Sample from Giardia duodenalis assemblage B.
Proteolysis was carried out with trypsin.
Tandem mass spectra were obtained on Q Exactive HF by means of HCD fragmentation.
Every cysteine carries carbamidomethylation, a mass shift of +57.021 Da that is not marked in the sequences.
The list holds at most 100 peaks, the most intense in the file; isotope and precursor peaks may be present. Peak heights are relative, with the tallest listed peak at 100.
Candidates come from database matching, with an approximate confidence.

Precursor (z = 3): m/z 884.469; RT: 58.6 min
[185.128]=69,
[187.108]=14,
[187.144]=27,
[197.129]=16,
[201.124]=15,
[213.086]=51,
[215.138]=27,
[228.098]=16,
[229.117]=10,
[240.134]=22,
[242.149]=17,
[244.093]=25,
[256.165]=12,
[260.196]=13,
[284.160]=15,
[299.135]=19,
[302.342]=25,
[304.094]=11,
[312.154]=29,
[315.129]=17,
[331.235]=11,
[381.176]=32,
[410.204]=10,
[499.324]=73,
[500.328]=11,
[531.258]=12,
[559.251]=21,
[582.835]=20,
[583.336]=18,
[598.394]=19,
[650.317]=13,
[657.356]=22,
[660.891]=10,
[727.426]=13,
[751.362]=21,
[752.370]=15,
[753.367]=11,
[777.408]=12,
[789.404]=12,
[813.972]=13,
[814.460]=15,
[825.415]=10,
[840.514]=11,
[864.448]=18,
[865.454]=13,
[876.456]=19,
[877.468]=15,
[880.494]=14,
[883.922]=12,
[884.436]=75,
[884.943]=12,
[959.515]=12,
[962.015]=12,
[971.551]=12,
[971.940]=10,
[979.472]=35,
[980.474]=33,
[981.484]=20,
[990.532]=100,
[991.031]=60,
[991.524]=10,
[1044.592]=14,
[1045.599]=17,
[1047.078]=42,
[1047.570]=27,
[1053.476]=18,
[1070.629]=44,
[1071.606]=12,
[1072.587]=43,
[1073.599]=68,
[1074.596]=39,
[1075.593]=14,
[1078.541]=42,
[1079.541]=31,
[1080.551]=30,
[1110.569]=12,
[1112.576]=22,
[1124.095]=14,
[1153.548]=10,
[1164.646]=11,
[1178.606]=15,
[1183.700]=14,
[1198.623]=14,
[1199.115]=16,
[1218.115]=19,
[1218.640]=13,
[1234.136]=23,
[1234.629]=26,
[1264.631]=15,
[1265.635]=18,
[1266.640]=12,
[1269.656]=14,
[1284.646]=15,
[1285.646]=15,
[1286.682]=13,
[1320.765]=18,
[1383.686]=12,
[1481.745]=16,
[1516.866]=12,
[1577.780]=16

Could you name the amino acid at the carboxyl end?
Lysine, K.

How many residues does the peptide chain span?
Length: 25 residues.

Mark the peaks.
260.196: y2 +LK
331.235: y3 +A
499.324: y5 +PA
598.394: y6 +V
727.426: y7 +E
840.514: y8 +L
971.551: y9 +M
1070.629: y10 +V
1183.700: y11 +I
1320.765: y12 +H
660.891: y12++
1516.866: y14 +PV
880.494: y16++ +DQ
962.015: y17++ +Y
990.532: y18++ +G
1047.078: y19++ +L
1112.576: y20++ +M
1198.623: y22++ +GD
1234.136: y23++ +A
1269.656: y24++ +A
185.128: b2 +IA
256.165: b3 +A
559.251: b6 +GDM
813.972: y15-H2O++
814.460: y15-NH3++
410.204: b5-H2O
531.258: a6
240.134: int. PAA
244.093: int. AGD
304.094: int. GDM
315.129: int. AAGD
500.328: y5 M+1
991.031: y18++ M+1
991.524: y18++ M+2
1047.570: y19++ M+1
1199.115: y22++ M+1
1234.629: y23++ M+1

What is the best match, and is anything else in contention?
1. IAAGDMLGYDQPVHIVMLEVPAALK | secure, 99%

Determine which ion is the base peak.
mz=990.532; ion=y18++; description=the last 18 residues (GYDQPVHIVMLEVPAALK), charge 2+